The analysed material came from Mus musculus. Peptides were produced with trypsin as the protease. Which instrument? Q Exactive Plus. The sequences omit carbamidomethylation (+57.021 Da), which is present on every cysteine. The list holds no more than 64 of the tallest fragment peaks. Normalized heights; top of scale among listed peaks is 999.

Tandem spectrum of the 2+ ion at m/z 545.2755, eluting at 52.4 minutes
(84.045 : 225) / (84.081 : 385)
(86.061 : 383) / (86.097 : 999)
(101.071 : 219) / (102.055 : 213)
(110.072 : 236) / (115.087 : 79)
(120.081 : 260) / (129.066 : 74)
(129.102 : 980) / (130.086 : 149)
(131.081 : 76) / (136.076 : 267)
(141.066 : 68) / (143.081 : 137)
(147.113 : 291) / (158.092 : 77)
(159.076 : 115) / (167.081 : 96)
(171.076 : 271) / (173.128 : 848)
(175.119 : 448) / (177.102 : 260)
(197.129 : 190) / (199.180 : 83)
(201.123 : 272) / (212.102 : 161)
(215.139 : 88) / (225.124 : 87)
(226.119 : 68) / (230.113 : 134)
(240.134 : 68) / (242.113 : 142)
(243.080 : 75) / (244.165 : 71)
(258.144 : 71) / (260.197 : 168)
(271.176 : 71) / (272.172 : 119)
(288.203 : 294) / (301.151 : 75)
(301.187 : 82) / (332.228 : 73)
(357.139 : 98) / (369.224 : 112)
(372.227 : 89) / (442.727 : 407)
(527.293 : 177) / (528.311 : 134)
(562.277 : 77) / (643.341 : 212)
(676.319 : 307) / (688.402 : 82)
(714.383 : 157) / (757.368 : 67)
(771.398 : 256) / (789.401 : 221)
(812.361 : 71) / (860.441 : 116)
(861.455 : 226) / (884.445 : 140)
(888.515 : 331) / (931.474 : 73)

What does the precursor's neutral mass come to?
Neutral mass: 1088.536 Da; formula: (m/z − 1.00728) × 2.

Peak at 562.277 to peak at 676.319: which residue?
Peak-to-peak difference 114.042; matches asparagine (N), residue mass 114.043.

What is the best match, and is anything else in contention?
ASAALNCLNR
Match confidence: 98%
Next best: n/a

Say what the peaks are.
175.12,y_1
562.28,y_4
676.32,y_5
789.40,y_6
860.44,y_7
931.47,y_8
159.08,b_2
230.11,b_3
301.15,b_4
158.09,y_1-NH3
141.07,b_2-H2O
212.10,b_3-H2O
131.08,a_2
86.10,imm(L/I)

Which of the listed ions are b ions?
b2, b3 and b4.

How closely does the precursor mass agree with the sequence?
Theoretical m/z 545.2771; mass error -3.0 ppm.